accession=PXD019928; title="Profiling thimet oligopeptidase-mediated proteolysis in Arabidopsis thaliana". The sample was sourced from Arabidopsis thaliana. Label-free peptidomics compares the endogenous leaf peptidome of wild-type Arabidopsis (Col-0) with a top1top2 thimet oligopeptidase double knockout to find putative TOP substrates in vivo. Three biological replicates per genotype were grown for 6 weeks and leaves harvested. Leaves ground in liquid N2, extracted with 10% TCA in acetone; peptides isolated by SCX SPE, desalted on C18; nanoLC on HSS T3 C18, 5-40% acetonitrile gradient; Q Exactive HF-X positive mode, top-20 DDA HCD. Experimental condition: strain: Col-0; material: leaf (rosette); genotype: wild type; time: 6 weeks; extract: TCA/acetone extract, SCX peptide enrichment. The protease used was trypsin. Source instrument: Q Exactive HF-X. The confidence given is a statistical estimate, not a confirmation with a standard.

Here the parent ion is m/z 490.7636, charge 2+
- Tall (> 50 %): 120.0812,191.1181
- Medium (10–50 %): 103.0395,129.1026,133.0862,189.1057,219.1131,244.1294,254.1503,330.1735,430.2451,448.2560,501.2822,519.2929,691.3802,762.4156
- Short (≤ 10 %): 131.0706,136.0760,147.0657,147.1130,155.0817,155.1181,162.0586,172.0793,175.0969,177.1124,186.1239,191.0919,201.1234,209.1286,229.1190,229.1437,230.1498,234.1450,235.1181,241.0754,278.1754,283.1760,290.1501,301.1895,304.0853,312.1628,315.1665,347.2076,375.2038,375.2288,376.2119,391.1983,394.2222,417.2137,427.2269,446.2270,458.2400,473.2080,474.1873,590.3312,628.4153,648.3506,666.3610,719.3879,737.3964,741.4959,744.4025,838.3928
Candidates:
* AFATKFAPGA (secure)
Modifications: none | Formula: C47H69N11O12 | Theoretical neutral mass: 979.5127 Da | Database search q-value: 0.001 | From protein: Chlorophyll a-b binding protein 3, chloroplastic (LHCB3, Q9S7M0) | Residues: 256-265 | Protein's organism: Arabidopsis thaliana | Peptide ends: one end was not made by the enzyme | Order not fixed by the main ion series: A1-F2, P8-A10
Peaks accounted for: imm(F) = 120.0812, a2 = 191.1181, y3 = 244.1294, b2 = 219.1131, b5 = 519.2929, int FATK = 448.2560, y8 = 762.4156, b5-H2O = 501.2822, y7 = 691.3802, y4 = 315.1665, int ATK = 301.1895, int PG = 155.0817, int KFA = 347.2076, b7 = 737.3964, b6 = 666.3610, int TK = 230.1498, y6 = 590.3312, b6-H2O = 648.3506, b3 = 290.1501, int ATK-H2O = 283.1760, b4 = 391.1983, y8-H2O = 744.4025, b7-H2O = 719.3879